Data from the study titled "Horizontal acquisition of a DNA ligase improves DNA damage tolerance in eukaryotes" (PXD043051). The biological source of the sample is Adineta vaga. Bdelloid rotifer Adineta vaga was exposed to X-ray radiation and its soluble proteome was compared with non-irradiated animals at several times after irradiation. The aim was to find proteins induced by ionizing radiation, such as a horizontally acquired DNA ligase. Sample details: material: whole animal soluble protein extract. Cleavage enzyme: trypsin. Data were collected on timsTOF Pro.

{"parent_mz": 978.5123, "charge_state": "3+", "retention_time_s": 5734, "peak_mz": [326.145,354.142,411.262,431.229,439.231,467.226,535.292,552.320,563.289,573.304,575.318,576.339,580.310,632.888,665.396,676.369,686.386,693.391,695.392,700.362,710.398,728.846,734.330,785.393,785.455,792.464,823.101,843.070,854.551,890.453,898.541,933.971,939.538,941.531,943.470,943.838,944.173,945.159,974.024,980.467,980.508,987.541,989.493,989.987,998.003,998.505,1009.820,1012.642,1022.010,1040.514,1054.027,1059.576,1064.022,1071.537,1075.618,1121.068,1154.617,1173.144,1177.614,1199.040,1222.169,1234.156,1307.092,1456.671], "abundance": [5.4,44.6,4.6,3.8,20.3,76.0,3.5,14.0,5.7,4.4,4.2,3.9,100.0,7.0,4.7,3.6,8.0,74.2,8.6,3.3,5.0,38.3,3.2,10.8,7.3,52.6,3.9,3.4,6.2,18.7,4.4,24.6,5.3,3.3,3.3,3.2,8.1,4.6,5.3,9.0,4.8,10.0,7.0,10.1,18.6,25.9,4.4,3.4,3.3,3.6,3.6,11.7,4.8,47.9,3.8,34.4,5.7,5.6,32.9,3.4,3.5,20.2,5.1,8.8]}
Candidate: (-17.03)-QNKIIIVFQSPLLPDNQEYGEHLVR - highly likely
PTMs: cyclisation to pyroglutamate on the N-terminus
Chemical formula: C134H209N35O39
Theoretical neutral mass: 2932.5447 Da
Error: -10.1 ppm
Precursor neutral mass: 2932.515 Da
Annotated peaks: 411.262 is internal SPLL, 710.398 is y6, 728.846 is y12++, 785.393 is y13++, 890.453 is y15++, 933.971 is y16++, 989.493 is y17-NH3++, 989.987 is y17-NH3++ M+1, 998.003 is y17++, 998.505 is y17++ M+1, 1071.537 is y18++, 1121.068 is y19++, 1177.614 is y20++, 1234.156 is y21++, 1456.671 is y12